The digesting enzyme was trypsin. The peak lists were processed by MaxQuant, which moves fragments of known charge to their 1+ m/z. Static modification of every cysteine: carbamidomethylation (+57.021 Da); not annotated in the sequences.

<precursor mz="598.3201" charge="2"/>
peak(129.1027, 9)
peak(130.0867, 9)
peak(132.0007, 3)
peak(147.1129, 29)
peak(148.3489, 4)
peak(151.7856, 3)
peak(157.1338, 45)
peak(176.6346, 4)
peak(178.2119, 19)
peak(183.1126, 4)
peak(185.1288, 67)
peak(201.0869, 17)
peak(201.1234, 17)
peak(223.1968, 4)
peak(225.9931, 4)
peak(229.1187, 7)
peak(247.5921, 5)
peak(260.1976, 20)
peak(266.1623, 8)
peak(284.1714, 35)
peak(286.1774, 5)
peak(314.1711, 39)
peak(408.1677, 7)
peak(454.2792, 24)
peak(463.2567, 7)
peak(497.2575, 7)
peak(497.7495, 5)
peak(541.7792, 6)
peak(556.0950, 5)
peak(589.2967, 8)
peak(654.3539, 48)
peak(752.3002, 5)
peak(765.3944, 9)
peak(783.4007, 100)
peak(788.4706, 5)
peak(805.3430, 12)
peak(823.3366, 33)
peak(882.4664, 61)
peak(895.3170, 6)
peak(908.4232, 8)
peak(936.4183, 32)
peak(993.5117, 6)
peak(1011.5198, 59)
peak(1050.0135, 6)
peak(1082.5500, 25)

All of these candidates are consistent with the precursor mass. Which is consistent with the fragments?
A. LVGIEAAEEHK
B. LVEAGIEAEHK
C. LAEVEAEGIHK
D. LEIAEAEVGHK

C. For the b and y ions, the match counts are 4 for A, 5 for B, 11 for C and 4 for D.

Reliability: confident
Fragment assignments:
y1-H2O: 129.1027
y1-NH3: 130.0867
y1: 147.1129
a2: 157.1338
b2: 185.1288
internal-AE: 201.0869
internal-EV-CO: 201.1234
internal-EV: 229.1187
y2-H2O: 266.1623
y2: 284.1714
a3: 286.1774
b3: 314.1711
y4: 454.2792
y9-H2O^2: 497.2575
y9-NH3^2: 497.7495
y10^2: 541.7792
y6: 654.3539
y7-H2O: 765.3944
y7: 783.4007
y8: 882.4664
y9-H2O: 993.5117
y9: 1011.5198
y10: 1082.5500